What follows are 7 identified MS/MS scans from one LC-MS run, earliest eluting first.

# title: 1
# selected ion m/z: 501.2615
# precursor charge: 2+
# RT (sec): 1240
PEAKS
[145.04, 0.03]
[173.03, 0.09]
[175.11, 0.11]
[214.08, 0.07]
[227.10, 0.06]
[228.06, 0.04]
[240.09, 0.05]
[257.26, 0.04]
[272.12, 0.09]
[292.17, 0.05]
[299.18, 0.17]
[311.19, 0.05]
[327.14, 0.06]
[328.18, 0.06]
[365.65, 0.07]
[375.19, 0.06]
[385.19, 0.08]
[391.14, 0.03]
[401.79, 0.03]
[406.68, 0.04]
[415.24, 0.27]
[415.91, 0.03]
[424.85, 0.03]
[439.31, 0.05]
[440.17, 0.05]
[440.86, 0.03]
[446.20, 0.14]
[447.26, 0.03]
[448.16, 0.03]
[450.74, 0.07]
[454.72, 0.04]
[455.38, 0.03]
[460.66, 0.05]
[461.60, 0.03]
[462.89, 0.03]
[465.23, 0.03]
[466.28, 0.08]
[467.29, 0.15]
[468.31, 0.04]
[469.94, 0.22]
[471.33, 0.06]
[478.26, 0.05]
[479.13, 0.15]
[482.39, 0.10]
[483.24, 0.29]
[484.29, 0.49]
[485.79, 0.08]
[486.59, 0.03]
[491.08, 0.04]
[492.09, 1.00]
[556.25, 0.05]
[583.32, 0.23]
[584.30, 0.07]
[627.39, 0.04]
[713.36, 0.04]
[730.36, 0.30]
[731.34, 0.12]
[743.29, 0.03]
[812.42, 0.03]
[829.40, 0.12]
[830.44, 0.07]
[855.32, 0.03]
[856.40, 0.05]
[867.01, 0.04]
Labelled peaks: 375.19 = y3 +NNK, 446.20 = y4 +A, 583.32 = y5 +H, 730.36 = y6 +F, 365.65 = y6^2+, 829.40 = y7 +V, 415.24 = y7^2+, 450.74 = y8^2+ +A, 173.03 = b2 +TA, 272.12 = b3 +V, 556.25 = b5 +FH, 627.39 = b6 +A, 855.32 = b8 +NN, 812.42 = y7-NH3, 145.04 = a2, 492.09 = precursor-H2O^2+, 447.26 = y4 isotope, 584.30 = y5 isotope, 731.34 = y6 isotope, 830.44 = y7 isotope
Possible peptides:
  TAVFHANNK [firm, 99%]
Theoretical neutral mass: 1000.5090 Da
Precursor error: -0.6 ppm
Bond coverage: 7 of 8
Organism: Thermaerobacillus caldiproteolyticus

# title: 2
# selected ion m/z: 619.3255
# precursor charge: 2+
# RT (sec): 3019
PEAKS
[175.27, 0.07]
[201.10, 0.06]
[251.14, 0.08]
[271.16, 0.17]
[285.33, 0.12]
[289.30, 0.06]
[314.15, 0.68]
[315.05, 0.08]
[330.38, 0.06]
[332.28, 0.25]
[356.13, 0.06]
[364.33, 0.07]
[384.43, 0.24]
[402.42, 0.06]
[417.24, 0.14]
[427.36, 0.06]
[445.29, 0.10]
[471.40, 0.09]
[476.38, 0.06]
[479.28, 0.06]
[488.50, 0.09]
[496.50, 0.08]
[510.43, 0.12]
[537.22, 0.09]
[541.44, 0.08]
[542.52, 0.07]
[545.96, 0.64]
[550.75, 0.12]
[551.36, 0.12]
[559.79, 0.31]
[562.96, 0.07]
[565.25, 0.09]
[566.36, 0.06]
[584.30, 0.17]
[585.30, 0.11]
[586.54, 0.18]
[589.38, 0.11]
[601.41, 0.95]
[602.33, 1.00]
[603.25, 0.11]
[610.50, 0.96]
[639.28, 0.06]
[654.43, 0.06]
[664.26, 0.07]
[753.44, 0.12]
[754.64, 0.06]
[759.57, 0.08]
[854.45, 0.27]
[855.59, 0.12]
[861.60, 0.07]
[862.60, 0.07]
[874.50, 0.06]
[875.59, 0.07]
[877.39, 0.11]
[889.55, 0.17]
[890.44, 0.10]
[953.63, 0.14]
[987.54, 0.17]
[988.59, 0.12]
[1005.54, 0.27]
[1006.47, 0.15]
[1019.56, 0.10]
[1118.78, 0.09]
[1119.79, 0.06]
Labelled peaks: 476.38 = y4, 639.28 = y5 +Y, 753.44 = y6 +N, 854.45 = y7 +T, 953.63 = y8 +V, 541.44 = y9^2+ +Q, 285.33 = b3 +VGQ, 384.43 = b4 +V, 877.39 = b8, 1005.54 = b9 +K, 1118.78 = b10 +L, 559.79 = b10^2+, 987.54 = b9-H2O, 610.50 = precursor-H2O^2+, 754.64 = y6 isotope, 855.59 = y7 isotope, 1006.47 = b9 isotope, 1119.79 = b10 isotope
Possible peptides:
  VGQVTNYDKLT [firm, 99%]
Theoretical neutral mass: 1236.6350 Da
Precursor error: +1.2 ppm
Bond coverage: 9 of 10
Organism: Thermaerobacillus caldiproteolyticus

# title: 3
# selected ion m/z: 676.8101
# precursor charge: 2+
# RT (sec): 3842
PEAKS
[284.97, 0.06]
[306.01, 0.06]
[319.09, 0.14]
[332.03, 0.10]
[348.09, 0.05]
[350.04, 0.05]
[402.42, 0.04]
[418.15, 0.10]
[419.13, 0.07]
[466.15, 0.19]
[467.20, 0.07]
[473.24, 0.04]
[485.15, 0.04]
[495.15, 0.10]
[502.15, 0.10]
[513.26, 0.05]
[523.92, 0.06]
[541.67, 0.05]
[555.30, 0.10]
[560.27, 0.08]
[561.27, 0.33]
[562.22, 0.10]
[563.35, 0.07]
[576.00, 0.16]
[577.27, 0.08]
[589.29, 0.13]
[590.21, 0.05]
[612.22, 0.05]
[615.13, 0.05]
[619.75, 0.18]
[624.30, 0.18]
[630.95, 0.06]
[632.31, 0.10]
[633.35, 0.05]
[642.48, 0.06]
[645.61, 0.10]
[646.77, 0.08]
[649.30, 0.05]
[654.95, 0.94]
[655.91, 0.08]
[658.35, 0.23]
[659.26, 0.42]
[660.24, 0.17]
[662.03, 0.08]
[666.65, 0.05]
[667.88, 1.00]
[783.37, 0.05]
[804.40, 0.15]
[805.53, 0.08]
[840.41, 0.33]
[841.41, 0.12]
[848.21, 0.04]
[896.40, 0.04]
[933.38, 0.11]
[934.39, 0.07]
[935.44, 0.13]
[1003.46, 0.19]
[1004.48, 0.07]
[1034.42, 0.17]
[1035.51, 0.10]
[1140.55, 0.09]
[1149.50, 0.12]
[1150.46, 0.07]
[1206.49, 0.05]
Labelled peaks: 319.09 = y3 +N(deam)GK, 418.15 = y4 +V, 555.30 = y5 +H, 783.37 = y7 +DL, 840.41 = y8 +G, 1003.46 = y9 +Y, 502.15 = y9^2+, 576.00 = y10^2+ +F, 619.75 = y11^2+ +S, 350.04 = b3 +DSF, 513.26 = b4 +Y, 935.44 = b8, 1034.42 = b9 +V, 1149.50 = b10 +N(deam), 1206.49 = b11 +G, 332.03 = b3-H2O, 495.15 = b4-H2O, 485.15 = a4, 667.88 = precursor-H2O^2+, 841.41 = y8 isotope, 1004.48 = y9 isotope, 1035.51 = b9 isotope
Possible peptides:
  DSFYGDLHVN(deam)GK [firm, 98%]
Theoretical neutral mass: 1351.6044 Da
Precursor error: +0.9 ppm
Bond coverage: 10 of 11
Organism: Thermaerobacillus caldiproteolyticus

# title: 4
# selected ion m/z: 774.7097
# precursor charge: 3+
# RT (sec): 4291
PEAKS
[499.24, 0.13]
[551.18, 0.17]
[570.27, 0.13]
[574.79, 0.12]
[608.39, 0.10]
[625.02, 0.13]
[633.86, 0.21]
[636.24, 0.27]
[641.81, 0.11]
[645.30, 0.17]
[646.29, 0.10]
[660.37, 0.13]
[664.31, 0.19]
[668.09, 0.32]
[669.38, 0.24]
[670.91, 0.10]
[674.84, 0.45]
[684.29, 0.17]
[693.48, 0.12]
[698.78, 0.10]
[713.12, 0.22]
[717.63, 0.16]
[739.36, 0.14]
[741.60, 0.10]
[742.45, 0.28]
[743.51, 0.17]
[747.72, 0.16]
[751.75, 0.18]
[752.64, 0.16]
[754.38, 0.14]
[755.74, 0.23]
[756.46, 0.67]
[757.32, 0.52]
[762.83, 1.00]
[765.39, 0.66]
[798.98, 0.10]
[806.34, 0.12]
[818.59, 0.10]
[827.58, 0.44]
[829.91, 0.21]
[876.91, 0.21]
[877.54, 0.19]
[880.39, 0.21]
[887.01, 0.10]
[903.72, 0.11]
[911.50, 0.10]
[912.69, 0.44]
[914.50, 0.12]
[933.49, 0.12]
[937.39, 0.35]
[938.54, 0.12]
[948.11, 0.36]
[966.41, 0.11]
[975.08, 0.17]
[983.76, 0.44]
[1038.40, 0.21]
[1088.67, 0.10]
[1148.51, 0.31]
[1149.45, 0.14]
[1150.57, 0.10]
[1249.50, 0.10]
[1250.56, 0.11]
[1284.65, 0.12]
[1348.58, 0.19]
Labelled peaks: 551.18 = y4, 664.31 = y5 +L, 765.39 = y6 +T, 880.39 = y7 +D, 937.39 = y8 +G, 1038.40 = y9 +T, 742.45 = y13^2+, 798.98 = y14^2+ +L, 827.58 = y15^2+ +G, 876.91 = y16^2+ +V, 912.69 = y17^2+ +A, 948.11 = y18^2+ +A, 983.76 = y19^2+ +A, 499.24 = b6, 570.27 = b7 +A, 669.38 = b8 +V, 1284.65 = b14, 693.48 = b15^2+ +T, 829.91 = b18^2+ +GDT, 966.41 = b20^2+ +LC(cam), 633.86 = b14-H2O^2+, 1088.67 = b22^2+ or y21-H2O^2+, 938.54 = y8 isotope
Possible peptides:
  AGDIAAAVGLKDTTTGDTLC(cam)DEK [firm, 99%]
Theoretical neutral mass: 2321.1057 Da
Precursor error: +0.7 ppm
Bond coverage: 14 of 22
Organism: Thermaerobacillus caldiproteolyticus

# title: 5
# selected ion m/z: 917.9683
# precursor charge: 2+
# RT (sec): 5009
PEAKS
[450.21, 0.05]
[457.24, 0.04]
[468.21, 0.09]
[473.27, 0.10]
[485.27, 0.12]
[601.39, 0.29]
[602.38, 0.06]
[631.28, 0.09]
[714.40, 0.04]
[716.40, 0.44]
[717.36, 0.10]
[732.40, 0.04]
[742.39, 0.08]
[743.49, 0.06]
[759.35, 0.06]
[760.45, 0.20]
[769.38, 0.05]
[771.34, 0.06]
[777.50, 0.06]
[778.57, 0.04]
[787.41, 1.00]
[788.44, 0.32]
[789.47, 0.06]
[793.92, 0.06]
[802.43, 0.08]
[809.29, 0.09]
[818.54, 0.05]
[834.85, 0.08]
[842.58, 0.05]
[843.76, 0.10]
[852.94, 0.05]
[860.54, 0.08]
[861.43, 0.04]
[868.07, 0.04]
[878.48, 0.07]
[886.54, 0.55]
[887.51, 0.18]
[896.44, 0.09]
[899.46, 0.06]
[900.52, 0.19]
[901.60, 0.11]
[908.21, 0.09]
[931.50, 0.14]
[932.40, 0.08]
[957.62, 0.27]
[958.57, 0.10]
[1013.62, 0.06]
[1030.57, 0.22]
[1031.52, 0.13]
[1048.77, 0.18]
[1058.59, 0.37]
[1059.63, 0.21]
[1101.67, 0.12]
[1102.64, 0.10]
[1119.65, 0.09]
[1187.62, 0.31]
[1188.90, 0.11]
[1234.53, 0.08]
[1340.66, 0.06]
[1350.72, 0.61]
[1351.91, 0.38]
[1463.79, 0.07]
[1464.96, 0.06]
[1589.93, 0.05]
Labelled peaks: 473.27 = y4, 601.39 = y6 +GA, 716.40 = y7 +N(deam), 787.41 = y8 +A, 886.54 = y9 +V, 957.62 = y10 +A, 1058.59 = y11 +T, 1187.62 = y12 +E, 1350.72 = y13 +Y, 1463.79 = y14 +I, 732.40 = y14^2+, 485.27 = b5, 777.50 = b7 +YE, 878.48 = b8 +T, 1119.65 = b11 +AVA, 1234.53 = b12 +N(deam), 1589.93 = b16, 769.38 = y8-H2O, 468.21 = b5-NH3, 631.28 = b6-NH3, 759.35 = b7-H2O, 760.45 = b7-NH3, 860.54 = b8-H2O, 931.50 = b9-H2O, 1030.57 = b10-H2O, 1101.67 = b11-H2O, 457.24 = a5, 602.38 = y6 isotope, 717.36 = y7 isotope, 788.44 = y8 isotope, 887.51 = y9 isotope, 958.57 = y10 isotope, 1059.63 = y11 isotope, 1102.64 = b11-H2O isotope, 1351.91 = y13 isotope, 1464.96 = y14 isotope
Possible peptides:
  TVGNIYETAVAN(deam)GANIAR [firm, 98%]
Theoretical neutral mass: 1833.9221 Da
Precursor error: -0.0 ppm
Bond coverage: 11 of 17
Organism: Thermaerobacillus caldiproteolyticus

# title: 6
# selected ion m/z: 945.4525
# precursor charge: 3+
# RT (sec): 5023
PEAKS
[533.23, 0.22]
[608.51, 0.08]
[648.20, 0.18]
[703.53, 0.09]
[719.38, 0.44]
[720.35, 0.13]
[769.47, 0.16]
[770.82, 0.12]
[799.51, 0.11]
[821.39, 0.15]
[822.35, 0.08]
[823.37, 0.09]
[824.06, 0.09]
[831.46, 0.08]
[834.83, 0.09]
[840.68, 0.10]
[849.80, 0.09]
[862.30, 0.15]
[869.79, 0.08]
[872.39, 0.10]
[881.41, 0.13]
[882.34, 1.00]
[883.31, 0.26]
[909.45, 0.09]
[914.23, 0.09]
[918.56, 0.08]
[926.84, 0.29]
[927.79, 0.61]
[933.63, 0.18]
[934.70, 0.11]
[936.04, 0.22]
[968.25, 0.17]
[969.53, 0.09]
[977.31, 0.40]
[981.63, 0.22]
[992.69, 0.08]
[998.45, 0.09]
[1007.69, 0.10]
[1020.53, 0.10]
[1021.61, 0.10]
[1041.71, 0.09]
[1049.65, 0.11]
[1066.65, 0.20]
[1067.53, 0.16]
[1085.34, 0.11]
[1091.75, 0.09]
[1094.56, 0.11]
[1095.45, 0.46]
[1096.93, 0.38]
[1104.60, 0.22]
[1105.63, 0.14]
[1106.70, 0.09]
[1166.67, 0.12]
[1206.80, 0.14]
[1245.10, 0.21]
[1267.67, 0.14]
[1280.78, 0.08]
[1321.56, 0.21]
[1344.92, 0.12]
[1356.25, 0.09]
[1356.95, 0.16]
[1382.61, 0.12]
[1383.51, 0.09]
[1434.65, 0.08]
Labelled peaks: 533.23 = y5, 648.20 = y6 +N(deam), 719.38 = y7 +A, 882.34 = y8 +Y, 1095.45 = y10 +NV, 1166.67 = y11 +A, 1267.67 = y12 +T, 1382.61 = y13 +D, 1007.69 = y19^2+, 821.39 = b7, 1104.60 = b10 +LGI, 834.83 = b15^2+, 927.79 = b17^2+ +AN, 977.31 = b18^2+ +V, 1344.92 = b25^2+, 918.56 = b17-H2O^2+, 1049.65 = b19-H2O^2+, 720.35 = y7 isotope, 822.35 = b7 isotope, 883.31 = y8 isotope, 1105.63 = b10 isotope, 1383.51 = y13 isotope
Possible peptides:
  TIDKAYELGINSFDTANVYAN(deam)GEAEK [good, 95%]
Theoretical neutral mass: 2833.3294 Da
Precursor error: +2.2 ppm
Bond coverage: 12 of 25
Organism: Thermaerobacillus caldiproteolyticus

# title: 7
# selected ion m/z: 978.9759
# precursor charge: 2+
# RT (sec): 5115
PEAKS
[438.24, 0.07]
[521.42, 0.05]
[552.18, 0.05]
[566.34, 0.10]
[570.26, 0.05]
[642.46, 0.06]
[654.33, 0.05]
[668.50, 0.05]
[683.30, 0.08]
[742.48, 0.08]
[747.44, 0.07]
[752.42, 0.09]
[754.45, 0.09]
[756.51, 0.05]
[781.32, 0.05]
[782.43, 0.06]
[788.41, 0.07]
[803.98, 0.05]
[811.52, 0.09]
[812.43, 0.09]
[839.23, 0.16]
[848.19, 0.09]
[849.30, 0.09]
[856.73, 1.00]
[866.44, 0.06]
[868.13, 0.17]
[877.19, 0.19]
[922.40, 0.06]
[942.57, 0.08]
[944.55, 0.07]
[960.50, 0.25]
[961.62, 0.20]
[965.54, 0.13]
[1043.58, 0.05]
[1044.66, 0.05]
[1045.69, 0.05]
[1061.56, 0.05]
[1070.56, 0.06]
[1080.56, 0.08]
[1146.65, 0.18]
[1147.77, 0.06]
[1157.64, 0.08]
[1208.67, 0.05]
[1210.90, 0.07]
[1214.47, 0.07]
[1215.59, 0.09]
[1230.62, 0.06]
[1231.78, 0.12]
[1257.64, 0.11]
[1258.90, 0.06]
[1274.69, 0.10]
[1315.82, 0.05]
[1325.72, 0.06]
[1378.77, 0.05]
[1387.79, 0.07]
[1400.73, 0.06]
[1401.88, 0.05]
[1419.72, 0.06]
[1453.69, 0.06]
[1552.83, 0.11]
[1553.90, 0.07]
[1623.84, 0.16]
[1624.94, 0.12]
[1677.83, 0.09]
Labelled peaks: 747.44 = y6, 960.50 = y8 +NV, 1146.65 = y10 +GE, 1274.69 = y11 +Q, 1387.79 = y12 +I, 856.73 = y16^2+, 570.26 = b7, 683.30 = b8 +I, 811.52 = b9 +Q, 1325.72 = b14, 1453.69 = b15 +K, 1552.83 = b16 +V, 1623.84 = b17 +A, 812.43 = b17^2+, 877.19 = b18^2+ +E, 942.57 = y8-H2O, 1257.64 = y11-NH3, 552.18 = b7-H2O, 1147.77 = y10 isotope, 1553.90 = b16 isotope, 1624.94 = b17 isotope
Possible peptides:
  GGMPGGLIQGENVDKVAEW [firm, 99%]
Theoretical neutral mass: 1955.9411 Da
Precursor error: -2.0 ppm
Bond coverage: 11 of 18
Organism: Thermaerobacillus caldiproteolyticus

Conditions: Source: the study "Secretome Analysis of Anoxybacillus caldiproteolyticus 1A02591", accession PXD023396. Organism: Thermaerobacillus caldiproteolyticus. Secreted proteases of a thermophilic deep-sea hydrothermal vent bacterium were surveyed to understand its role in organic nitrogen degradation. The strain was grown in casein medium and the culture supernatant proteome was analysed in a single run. Sample details: strain: 1A02591; material: culture supernatant (secretome); medium: casein medium (0.3% casein, 0.2% yeast extract, artificial seawater, pH 7.5); time: 12 h growth at 55°C; extract: TCA/acetone precipitated proteins, trypsin digest; genome: JAEILW000000000. Digestion: trypsin. Setup: LTQ Orbitrap Elite, CID. Expect fragment mass errors of up to 0.5 m/z.